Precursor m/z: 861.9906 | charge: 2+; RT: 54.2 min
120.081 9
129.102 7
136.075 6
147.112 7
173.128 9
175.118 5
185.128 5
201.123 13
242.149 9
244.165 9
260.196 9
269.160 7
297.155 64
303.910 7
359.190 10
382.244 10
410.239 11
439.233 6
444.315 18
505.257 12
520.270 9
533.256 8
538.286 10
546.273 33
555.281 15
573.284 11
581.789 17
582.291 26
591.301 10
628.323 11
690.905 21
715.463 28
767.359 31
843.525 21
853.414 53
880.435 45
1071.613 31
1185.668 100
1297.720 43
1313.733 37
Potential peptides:
- PAQIQNDIQTAVALLK	very strong
Calculated monoisotopic mass: 1721.9676 Da
Explained intensity: 53%
Bond coverage: 9 of 15
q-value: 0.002
Stretches of unproven order: P1-Q3, N6-D7, T10-V12, A13-L14
Assignments: 147.112 y1, 260.196 y2, 444.315 y4, 715.463 y7, 843.525 y8, 1185.668 y11, 1313.733 y12, 297.155 b3, 410.239 b4, 538.286 b5, 767.359 b7, 880.435 b8, 129.102 y1-H2O, 269.160 a3, 382.244 a4, 185.128 internal AL, 242.149 internal QI

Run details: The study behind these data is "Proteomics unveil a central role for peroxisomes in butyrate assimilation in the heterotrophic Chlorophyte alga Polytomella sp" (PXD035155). The sample originates from Polytomella sp. SAG 198.80. Conditions of this sample: strain: SAG 198.80; material: cells; medium: HAP medium with acetate (1 gC/L); time: exponential growth phase. The digest was prepared with trypsin. Instrument: Q Exactive HF.